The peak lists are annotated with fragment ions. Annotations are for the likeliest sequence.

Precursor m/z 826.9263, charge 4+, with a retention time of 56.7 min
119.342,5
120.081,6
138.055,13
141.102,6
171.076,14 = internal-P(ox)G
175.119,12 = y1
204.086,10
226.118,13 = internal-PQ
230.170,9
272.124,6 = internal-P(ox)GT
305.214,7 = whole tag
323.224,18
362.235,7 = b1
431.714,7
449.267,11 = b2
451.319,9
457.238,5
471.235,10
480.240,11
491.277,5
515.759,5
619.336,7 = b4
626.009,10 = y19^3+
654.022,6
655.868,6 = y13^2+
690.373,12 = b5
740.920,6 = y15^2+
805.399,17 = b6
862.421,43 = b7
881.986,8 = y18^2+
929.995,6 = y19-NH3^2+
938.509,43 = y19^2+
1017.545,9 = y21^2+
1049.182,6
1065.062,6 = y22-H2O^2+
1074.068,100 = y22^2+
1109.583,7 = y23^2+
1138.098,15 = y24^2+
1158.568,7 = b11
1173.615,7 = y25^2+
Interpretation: (tmtpro)-GSP(ox)GADGPAGAP(ox)GTP(ox)GPQGIAGQRGVVGLP(ox)GQR
Match probability: 0.70
Also possible: something else, 0.30
Neutral mass: 3303.676 Da

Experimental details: Sample from Homo sapiens. Protease: trypsin. The mass spectrometer used was Orbitrap Exploris 480, with HCD as the fragmentation method.